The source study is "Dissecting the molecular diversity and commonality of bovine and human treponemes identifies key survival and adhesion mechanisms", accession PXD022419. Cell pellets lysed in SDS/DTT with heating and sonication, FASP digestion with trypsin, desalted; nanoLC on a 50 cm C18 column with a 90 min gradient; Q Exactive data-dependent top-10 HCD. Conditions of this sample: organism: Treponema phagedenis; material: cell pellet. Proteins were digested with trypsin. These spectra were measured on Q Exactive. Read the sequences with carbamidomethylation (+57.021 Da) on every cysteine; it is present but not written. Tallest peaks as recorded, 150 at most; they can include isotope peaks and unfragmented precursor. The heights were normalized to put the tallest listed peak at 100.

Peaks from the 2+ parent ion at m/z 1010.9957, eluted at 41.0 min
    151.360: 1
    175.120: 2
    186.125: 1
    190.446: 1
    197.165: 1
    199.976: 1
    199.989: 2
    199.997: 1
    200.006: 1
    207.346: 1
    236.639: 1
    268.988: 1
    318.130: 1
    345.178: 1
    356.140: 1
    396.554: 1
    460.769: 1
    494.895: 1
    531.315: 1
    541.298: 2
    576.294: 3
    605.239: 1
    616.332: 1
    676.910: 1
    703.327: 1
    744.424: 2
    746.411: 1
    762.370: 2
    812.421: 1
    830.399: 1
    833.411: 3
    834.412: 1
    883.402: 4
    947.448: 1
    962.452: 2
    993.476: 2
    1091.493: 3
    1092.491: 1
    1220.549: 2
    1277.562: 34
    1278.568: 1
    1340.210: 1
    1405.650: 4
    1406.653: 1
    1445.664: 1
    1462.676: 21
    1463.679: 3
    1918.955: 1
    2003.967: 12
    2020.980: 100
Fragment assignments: 175.120 y1, 576.294 y5, 762.370 y6, 833.411 y7, 962.452 y8, 1091.493 y9, 1220.549 y10, 1277.562 y11, 1405.650 y12, 703.327 y12^2, 1462.676 y13, 345.178 b3, 616.332 b6, 744.424 b7, 830.399 y15-NH3^2, 541.298 b5-H2O, 2020.980 precursor, 318.130 internal TDT, 834.412 y7+i, 1092.491 y9+i, 1278.568 y11+i, 1406.653 y12+i, 1463.679 y13+i
Proposed peptides:
1) KTDTLGKGEEEAWGNMVR	0.99
Elemental formula: C85H137N25O30S
Calculated monoisotopic mass: 2019.9684 Da
Precursor error: +4.2 ppm
Explained intensity: 82%
Protein: Protein RecA (recA, A0A0B7H0C5)
Stretches of unproven order: K1-D3, T4-L5, G14-V17